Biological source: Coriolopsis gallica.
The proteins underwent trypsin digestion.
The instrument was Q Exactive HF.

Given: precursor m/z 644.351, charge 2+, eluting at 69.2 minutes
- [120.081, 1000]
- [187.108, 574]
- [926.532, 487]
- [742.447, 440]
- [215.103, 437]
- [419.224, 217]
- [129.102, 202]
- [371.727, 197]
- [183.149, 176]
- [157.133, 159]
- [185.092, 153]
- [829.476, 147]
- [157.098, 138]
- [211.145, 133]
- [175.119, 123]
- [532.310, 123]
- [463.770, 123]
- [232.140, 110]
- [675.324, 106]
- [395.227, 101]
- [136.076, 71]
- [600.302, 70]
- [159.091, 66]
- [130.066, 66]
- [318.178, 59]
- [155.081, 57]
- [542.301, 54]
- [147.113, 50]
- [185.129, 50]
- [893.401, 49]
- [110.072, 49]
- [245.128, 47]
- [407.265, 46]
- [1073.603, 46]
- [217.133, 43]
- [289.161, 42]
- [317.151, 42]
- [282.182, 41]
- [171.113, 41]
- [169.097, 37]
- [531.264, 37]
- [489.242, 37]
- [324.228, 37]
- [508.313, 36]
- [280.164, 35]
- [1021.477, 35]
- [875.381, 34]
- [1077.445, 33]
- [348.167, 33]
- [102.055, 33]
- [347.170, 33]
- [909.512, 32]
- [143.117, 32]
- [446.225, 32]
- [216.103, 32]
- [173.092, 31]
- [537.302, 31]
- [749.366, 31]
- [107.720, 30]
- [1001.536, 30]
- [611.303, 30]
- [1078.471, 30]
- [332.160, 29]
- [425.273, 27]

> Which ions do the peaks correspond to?
imm F at 120.081, y1-H2O at 129.102, y1 at 147.113, internal-PS-CO at 157.098, internal-PL-CO at 183.149, internal-PS at 185.092, a2 at 187.108, internal-PL at 211.145, b2 at 215.103, b2 iso1 at 216.103, internal-FP-CO at 217.133, internal-FP at 245.128, y3 at 318.178, internal-PLI at 324.228, internal-FPS at 332.160, y7 2+ at 371.727, internal-PSPL at 395.227, y4 at 419.224, internal-PLIT at 425.273, y9 2+ at 463.770, internal-PSPLI at 508.313, y5 at 532.310, y10 2+ at 537.302, y7 at 742.447, y8 at 829.476, y9-NH3 at 909.512, y9 at 926.532, y10 at 1073.603

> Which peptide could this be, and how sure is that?
1. DVFPSPLITGNK	near certain, 99%